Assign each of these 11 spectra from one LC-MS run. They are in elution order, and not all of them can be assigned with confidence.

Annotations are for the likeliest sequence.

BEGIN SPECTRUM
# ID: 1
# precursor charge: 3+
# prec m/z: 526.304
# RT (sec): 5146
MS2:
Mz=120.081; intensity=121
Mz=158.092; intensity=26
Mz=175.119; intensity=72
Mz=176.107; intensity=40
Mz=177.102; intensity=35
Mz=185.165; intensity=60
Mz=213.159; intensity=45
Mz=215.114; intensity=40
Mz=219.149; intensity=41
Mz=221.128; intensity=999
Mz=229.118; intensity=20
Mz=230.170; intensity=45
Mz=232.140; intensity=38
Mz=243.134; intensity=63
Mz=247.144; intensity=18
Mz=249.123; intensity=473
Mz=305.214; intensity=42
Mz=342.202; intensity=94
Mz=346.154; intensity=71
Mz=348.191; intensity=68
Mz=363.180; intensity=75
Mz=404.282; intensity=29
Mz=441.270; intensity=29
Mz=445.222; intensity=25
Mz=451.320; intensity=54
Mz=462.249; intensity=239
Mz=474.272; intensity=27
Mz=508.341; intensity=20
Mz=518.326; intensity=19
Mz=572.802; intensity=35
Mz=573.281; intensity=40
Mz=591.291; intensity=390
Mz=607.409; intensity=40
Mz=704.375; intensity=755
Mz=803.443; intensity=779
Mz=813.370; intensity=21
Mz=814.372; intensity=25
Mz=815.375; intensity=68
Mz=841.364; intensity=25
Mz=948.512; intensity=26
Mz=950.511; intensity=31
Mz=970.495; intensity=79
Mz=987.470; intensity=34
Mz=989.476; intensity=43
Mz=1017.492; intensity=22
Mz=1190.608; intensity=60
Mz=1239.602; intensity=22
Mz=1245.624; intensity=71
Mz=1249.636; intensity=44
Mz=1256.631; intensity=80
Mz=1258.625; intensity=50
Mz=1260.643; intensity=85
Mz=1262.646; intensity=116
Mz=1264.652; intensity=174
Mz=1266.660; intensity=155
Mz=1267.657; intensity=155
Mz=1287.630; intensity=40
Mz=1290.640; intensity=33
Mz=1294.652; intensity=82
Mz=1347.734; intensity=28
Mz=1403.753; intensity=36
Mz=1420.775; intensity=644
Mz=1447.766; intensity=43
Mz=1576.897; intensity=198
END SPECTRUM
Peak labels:
ion	m/z
whole tag	305.21
b1	404.28
y1	451.32
y2	508.34
b2	518.33
y3	607.41
b6	970.50
parent	1576.90
Interpretation: [+304.2071]-VNLAMDVGK[+304.2071] and a sodium ion in place of a proton (+21.982 Da), position not fixed by the fragments [40%]

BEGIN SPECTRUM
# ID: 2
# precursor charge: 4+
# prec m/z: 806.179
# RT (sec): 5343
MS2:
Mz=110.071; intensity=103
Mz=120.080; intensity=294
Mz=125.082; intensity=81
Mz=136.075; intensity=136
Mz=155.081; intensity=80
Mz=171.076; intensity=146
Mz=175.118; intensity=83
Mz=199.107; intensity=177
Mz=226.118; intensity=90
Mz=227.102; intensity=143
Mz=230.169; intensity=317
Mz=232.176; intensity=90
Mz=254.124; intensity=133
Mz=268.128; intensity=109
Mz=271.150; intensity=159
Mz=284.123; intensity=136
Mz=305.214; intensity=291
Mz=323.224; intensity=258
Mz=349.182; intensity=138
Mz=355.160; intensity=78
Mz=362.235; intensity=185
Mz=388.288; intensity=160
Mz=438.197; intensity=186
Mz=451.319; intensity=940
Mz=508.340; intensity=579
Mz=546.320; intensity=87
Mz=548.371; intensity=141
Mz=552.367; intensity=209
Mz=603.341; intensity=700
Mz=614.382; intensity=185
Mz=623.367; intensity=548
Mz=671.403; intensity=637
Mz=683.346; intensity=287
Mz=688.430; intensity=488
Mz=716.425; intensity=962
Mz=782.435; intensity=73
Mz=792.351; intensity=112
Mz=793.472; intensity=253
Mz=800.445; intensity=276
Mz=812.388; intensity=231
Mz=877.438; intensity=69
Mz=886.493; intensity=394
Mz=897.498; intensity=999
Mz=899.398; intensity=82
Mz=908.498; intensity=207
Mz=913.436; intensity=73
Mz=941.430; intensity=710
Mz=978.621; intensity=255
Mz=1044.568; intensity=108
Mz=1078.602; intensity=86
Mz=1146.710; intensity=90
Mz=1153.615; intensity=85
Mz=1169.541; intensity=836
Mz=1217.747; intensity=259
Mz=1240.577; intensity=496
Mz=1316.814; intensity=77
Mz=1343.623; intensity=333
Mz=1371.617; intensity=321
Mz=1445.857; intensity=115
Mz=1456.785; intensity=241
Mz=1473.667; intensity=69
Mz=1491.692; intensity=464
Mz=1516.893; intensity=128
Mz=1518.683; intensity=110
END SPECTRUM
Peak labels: none made
Interpretation: unassigned

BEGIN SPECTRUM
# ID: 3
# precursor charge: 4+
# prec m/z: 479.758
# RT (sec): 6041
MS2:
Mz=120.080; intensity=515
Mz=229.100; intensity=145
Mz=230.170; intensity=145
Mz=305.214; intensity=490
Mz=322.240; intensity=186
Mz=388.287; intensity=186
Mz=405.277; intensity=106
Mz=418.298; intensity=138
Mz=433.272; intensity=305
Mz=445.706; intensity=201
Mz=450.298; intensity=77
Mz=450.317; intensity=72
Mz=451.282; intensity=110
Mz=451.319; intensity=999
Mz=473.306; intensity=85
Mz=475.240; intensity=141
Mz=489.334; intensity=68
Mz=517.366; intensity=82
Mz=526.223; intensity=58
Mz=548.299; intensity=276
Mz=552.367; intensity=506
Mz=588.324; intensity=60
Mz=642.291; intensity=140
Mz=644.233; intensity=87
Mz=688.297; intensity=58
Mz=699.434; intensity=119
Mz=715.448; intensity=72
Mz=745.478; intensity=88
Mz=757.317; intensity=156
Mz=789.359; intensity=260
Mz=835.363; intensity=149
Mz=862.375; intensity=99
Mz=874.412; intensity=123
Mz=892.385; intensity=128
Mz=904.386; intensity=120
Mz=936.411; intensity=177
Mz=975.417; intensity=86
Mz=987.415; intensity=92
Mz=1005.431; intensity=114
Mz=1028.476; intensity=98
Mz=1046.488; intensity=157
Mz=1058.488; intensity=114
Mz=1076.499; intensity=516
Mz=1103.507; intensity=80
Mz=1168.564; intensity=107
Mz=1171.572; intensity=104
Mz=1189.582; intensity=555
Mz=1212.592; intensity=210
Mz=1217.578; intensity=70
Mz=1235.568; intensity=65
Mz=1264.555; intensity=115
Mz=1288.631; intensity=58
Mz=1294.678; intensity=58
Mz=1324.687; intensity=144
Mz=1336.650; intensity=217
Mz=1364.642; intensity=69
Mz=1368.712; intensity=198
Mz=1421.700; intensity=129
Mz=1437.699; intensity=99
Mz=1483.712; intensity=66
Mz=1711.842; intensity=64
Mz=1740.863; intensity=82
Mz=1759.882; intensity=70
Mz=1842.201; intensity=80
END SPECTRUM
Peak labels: none made
Interpretation: none found

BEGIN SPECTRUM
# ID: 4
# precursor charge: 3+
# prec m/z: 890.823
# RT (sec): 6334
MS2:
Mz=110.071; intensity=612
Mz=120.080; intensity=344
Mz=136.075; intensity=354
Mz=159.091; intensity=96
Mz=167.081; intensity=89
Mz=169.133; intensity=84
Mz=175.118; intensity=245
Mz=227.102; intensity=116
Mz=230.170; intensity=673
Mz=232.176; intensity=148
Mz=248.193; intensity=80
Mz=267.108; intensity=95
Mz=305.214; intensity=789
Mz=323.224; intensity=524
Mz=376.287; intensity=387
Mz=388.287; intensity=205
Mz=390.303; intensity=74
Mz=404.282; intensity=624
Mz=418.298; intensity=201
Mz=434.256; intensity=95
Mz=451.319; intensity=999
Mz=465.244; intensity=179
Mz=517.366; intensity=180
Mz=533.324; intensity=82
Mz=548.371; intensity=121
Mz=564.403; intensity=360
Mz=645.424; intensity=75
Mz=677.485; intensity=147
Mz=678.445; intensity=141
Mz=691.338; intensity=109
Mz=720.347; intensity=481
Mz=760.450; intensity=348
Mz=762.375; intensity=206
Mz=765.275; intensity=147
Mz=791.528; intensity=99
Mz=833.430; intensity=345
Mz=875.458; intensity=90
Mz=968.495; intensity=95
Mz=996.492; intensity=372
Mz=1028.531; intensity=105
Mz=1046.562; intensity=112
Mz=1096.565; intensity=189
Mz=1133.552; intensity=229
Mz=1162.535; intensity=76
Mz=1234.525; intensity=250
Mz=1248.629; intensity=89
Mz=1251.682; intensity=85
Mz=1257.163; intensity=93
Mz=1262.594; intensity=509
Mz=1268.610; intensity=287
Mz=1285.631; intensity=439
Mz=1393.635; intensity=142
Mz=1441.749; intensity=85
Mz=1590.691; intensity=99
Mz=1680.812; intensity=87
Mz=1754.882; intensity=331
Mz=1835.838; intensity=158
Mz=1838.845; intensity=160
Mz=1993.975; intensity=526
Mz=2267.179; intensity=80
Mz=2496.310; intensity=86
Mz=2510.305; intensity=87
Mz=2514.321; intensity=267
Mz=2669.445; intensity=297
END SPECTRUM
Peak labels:
ion	m/z
whole tag	305.21
a1	376.29
b1	404.28
y1	451.32
b2	517.37
y2	564.40
b3	645.42
y3	677.49
b4	760.45
y9	1441.75
b14	1993.98
y16	2267.18
Interpretation: [+304.2071]-VLQDLQLDQENQQDLLK[+304.2071] with a sodium ion in place of a proton (+21.982 Da) (unlocalised) [90%]

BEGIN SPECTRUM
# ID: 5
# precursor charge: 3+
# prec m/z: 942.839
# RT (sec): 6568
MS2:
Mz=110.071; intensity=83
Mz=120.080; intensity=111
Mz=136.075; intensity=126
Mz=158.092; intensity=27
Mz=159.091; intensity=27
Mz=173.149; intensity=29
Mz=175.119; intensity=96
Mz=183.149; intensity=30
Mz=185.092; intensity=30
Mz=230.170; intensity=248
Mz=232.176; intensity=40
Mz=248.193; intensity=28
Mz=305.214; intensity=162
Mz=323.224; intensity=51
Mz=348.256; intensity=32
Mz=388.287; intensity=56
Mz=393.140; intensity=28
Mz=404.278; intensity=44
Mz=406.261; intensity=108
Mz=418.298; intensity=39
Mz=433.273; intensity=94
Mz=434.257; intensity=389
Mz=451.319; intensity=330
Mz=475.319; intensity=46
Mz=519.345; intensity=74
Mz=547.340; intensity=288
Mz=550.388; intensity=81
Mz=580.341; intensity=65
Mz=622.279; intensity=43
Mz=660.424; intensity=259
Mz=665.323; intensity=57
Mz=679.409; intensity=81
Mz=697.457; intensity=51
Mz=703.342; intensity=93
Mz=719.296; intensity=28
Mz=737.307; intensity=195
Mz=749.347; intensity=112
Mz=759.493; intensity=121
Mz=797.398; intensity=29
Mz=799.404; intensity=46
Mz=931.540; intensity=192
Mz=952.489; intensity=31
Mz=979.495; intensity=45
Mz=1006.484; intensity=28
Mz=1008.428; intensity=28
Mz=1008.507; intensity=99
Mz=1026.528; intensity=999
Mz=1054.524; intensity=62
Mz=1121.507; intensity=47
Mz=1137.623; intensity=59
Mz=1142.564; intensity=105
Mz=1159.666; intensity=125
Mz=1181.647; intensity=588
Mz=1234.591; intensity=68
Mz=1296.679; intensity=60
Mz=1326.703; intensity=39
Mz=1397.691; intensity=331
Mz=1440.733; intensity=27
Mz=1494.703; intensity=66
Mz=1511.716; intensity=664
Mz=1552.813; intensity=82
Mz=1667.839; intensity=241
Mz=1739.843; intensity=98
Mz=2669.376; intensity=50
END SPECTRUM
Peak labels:
ion	m/z
imm F	120.08
imm Y	136.08
whole tag	305.21
a1	406.26
b1	434.26
y1	451.32
a2	519.35
b2	547.34
y2	550.39
y7^2	580.34
b3	660.42
y3	697.46
b4	759.49
b6	931.54
y7	1159.67
b12	1552.81
b13	1667.84
Interpretation: [+304.2071]-EILVGDVGQTVDDPYTTFVK[+304.2071] and a sodium ion in place of a proton (+21.982 Da), position not fixed by the fragments [90%]

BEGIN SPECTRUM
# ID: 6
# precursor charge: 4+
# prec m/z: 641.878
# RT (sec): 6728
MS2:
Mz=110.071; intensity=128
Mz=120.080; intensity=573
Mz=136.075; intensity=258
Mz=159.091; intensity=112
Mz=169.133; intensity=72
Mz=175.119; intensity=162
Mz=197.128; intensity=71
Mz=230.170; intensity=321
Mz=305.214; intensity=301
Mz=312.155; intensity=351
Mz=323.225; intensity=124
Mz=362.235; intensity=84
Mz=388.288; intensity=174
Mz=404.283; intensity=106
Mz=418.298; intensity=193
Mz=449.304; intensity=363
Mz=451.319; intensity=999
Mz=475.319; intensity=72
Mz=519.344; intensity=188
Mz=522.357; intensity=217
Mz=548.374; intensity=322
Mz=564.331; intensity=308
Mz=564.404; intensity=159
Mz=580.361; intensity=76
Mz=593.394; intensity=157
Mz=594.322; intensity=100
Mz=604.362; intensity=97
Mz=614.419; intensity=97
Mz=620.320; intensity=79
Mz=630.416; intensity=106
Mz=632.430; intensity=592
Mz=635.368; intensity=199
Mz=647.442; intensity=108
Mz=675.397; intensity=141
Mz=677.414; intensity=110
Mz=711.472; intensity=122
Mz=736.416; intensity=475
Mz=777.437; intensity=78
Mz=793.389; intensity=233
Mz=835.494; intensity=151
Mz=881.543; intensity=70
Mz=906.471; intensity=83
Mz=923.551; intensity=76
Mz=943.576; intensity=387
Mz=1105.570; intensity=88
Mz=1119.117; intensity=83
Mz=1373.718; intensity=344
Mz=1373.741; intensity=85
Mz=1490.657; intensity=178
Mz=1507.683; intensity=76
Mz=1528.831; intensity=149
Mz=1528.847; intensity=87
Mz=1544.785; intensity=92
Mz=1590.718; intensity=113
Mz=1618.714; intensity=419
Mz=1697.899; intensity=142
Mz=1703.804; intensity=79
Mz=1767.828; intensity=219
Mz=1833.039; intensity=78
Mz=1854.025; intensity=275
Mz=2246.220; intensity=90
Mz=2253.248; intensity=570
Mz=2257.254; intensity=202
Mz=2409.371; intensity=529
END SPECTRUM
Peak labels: none made
Interpretation: not identified

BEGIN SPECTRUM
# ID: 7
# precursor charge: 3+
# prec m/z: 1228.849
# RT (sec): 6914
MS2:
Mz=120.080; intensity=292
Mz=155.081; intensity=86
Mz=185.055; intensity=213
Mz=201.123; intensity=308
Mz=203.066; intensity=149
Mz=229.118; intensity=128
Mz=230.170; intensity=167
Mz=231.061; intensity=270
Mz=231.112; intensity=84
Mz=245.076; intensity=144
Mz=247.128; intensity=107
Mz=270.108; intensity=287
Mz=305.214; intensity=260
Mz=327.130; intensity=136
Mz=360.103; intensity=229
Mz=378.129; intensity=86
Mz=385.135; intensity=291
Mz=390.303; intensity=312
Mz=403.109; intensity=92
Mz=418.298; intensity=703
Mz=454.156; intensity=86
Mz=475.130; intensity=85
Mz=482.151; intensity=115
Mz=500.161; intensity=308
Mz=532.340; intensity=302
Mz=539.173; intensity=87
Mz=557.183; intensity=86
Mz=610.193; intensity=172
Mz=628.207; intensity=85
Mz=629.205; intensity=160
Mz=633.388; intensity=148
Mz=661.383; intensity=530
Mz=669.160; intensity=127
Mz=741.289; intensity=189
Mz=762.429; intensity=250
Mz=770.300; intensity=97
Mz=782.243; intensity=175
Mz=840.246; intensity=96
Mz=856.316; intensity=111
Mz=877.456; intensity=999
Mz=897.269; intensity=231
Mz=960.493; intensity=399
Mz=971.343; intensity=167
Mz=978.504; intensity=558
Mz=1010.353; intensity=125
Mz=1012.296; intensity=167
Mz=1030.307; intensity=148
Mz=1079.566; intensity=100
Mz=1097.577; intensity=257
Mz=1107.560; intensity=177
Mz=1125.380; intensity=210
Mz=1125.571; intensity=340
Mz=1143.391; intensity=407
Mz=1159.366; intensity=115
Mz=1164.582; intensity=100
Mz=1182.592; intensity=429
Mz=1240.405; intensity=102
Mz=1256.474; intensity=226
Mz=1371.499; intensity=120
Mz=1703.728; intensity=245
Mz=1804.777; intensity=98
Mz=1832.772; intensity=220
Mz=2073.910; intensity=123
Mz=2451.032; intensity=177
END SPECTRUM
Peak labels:
ion	m/z
imm F	120.08
internal GP	155.08
internal DD-CO	203.07
y2-H2O	229.12
internal DD	231.06
internal DE	245.08
y2	247.13
internal PGD	270.11
whole tag	305.21
internal GPGD	327.13
internal DDE	360.10
internal FDD	378.13
internal PGDD	385.14
a1	390.30
internal GDDD	403.11
b1	418.30
internal DDDE	475.13
internal PGDDD	500.16
b2	532.34
internal PGDDDE	629.21
a3	633.39
b3	661.38
y6	741.29
b4	762.43
y7	856.32
b5	877.46
b6-H2O	960.49
y8	971.34
b6	978.50
a7	1097.58
b7-H2O	1107.56
y10-H2O	1125.38
b7	1125.57
y10	1143.39
b8-H2O	1164.58
b8	1182.59
y11	1256.47
y12	1371.50
Interpretation: [+304.2071]-INETDTFGPGDDDEIQFDDIGDDDEDIDDI with a sodium ion in place of a proton (+21.982 Da) (unlocalised) [90%]

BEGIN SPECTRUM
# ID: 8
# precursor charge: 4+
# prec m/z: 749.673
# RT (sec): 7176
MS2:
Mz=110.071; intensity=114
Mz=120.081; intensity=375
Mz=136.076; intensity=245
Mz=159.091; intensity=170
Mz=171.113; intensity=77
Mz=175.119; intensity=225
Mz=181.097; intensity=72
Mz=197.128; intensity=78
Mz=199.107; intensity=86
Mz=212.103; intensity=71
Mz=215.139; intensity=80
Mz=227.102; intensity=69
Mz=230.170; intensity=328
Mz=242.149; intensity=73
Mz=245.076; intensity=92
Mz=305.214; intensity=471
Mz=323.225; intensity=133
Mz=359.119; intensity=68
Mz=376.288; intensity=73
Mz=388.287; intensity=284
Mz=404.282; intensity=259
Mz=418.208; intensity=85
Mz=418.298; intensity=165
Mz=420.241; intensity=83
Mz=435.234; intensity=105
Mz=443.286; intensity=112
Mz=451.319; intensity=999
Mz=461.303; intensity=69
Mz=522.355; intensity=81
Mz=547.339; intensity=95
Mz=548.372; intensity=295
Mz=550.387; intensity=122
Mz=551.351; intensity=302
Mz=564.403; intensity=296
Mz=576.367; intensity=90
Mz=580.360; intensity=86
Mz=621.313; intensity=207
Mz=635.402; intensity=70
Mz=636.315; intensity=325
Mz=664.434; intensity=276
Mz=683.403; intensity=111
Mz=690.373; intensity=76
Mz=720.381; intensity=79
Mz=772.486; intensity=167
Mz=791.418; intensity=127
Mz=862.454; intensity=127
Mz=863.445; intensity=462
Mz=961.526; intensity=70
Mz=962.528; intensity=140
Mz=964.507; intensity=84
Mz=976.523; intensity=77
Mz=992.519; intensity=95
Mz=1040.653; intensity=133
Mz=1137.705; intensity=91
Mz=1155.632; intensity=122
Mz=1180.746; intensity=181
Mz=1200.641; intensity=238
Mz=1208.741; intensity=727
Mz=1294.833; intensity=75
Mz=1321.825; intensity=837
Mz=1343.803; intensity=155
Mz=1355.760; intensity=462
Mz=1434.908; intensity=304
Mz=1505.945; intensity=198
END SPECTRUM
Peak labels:
ion	m/z
imm Y	136.08
imm W	159.09
y1	175.12
internal GLA	242.15
whole tag	305.21
internal AN[+0.9840]GD	359.12
y3-NH3	418.21
b1	418.30
y3	435.23
y4	621.31
y5	720.38
y6	791.42
y7	862.45
y8	961.53
b8	1040.65
b9	1137.71
a10	1180.75
b10	1208.74
b11	1321.83
b12	1434.91
b13	1505.95
Interpretation: [+304.2071]-LRPGLAAGPALIAN[+0.9840]GDELVAAVWPYR [90%]
Modifications: a TMTpro tag on the N-terminus and deamidation on N14

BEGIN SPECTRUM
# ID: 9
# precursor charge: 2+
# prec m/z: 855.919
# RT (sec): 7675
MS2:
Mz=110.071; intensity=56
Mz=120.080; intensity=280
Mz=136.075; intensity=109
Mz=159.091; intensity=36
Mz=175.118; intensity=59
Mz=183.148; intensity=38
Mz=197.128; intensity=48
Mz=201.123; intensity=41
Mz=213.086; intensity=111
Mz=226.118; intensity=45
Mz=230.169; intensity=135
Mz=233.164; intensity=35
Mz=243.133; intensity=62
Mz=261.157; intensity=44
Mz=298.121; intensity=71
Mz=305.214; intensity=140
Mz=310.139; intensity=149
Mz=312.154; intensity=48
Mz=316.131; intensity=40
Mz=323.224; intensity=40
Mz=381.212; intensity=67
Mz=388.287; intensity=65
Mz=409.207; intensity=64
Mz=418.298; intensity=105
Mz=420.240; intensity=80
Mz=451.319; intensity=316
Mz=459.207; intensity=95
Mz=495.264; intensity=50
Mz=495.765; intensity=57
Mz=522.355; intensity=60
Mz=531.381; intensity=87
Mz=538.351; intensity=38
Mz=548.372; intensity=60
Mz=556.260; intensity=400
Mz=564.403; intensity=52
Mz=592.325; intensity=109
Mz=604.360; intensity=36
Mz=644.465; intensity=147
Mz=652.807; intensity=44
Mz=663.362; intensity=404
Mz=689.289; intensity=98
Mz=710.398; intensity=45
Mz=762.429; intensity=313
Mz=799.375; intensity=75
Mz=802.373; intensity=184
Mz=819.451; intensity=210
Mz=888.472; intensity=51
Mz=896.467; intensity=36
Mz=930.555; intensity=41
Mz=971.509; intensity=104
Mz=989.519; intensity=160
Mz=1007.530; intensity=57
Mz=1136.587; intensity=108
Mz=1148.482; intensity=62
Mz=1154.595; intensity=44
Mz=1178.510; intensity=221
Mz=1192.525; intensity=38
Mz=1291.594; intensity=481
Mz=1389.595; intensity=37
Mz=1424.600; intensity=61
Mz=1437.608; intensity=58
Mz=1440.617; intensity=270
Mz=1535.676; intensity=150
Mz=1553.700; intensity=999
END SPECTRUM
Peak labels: none made
Interpretation: unknown

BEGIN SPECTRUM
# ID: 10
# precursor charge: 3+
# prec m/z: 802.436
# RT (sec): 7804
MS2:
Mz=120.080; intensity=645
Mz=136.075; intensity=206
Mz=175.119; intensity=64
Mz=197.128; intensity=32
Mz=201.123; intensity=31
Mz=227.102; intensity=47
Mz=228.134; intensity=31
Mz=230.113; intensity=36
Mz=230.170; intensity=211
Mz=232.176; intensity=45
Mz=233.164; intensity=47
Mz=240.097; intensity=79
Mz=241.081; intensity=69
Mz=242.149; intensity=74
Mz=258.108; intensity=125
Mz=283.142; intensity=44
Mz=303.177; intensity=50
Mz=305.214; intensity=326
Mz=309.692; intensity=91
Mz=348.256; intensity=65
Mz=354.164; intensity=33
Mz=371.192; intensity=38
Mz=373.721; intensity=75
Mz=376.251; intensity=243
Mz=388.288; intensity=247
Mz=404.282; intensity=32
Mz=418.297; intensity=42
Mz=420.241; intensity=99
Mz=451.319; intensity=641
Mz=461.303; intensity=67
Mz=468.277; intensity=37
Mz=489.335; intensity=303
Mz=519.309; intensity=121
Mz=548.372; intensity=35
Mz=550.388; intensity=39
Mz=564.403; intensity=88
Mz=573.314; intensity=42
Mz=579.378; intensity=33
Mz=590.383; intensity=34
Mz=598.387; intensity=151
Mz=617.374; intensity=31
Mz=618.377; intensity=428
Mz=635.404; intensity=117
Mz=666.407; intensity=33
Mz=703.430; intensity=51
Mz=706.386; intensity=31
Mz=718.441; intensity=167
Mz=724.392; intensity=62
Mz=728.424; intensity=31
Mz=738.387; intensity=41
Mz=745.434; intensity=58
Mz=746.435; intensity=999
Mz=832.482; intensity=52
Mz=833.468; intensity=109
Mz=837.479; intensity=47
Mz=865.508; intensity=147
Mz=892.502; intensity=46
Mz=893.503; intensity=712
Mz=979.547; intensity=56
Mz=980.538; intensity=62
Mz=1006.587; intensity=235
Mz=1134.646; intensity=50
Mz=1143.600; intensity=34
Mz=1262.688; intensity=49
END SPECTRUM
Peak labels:
ion	m/z
imm F	120.08
imm Y	136.08
internal NL	228.13
internal EQ-CO	230.11
internal EQ-H2O	240.10
internal LQ	242.15
internal EQ	258.11
whole tag	305.21
a1	348.26
internal LEQ	371.19
b1	376.25
y1	451.32
b2	489.34
y2	564.40
a3	590.38
b3	618.38
y4-NH3	718.44
b4-H2O	728.42
b4	746.44
y5	832.48
a5	865.51
b5	893.50
y6	979.55
b6	1006.59
b7	1134.65
Interpretation: [+304.2071]-ALEQFLQEYFD[-18.0106]GNLK[+304.2071] [80%]; or [+304.2071]-ALEQFLQE[-18.0106]YFDGNLK[+304.2071] [10%]
Localization is not certain.

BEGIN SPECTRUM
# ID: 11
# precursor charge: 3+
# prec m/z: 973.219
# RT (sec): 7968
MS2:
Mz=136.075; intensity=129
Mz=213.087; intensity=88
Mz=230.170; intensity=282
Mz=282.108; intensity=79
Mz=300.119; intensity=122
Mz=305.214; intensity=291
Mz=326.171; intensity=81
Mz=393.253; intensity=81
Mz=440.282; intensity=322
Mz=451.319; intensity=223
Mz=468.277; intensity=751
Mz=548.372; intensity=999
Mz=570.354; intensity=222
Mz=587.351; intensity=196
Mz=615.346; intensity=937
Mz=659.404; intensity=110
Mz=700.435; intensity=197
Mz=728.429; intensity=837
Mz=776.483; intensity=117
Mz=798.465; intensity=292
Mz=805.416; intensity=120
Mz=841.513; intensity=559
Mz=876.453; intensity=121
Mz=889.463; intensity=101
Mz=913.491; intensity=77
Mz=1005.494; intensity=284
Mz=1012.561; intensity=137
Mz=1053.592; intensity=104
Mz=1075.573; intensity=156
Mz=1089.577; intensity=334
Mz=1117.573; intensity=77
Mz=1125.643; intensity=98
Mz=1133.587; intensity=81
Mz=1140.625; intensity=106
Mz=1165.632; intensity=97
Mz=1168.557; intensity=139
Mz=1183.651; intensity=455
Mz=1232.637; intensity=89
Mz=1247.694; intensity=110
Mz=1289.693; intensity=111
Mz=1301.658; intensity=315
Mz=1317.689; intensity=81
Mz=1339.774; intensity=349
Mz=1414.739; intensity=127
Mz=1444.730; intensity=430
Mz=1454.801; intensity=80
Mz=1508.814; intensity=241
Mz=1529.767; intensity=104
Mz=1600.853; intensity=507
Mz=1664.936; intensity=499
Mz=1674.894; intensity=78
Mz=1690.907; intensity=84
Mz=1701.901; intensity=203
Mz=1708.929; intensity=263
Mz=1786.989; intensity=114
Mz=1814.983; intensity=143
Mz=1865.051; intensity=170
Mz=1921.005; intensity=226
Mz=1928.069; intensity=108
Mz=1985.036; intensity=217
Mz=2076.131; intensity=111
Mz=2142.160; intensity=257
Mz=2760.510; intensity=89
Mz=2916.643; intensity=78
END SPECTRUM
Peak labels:
ion	m/z
imm Y	136.08
internal PD	213.09
internal PDS-H2O	282.11
internal PDS	300.12
whole tag	305.21
internal LPD	326.17
a1	440.28
y1	451.32
b1	468.28
y2	548.37
a2	587.35
b2	615.35
y9^2	659.40
a3	700.44
b3	728.43
y4	776.48
b4	841.51
b6	1053.59
b7	1140.63
y10	1454.80
b11	1600.85
y12	1664.94
b12	1701.90
a13	1786.99
b13	1814.98
y14	1865.05
b14	1928.07
b16	2142.16
Interpretation: [+304.2071]-YFILPDSLPLDTLLVDVEPK[+304.2071] with a sodium ion in place of a proton (+21.982 Da) (unlocalised) [90%]

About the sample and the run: Sample: Mus musculus. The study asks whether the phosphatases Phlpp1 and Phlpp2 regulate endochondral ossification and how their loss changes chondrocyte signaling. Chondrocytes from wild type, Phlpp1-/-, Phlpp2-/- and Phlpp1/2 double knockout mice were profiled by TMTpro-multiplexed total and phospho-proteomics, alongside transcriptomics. The peptides come from proteins digested with trypsin. Instrument for these spectra: Orbitrap Fusion Lumos.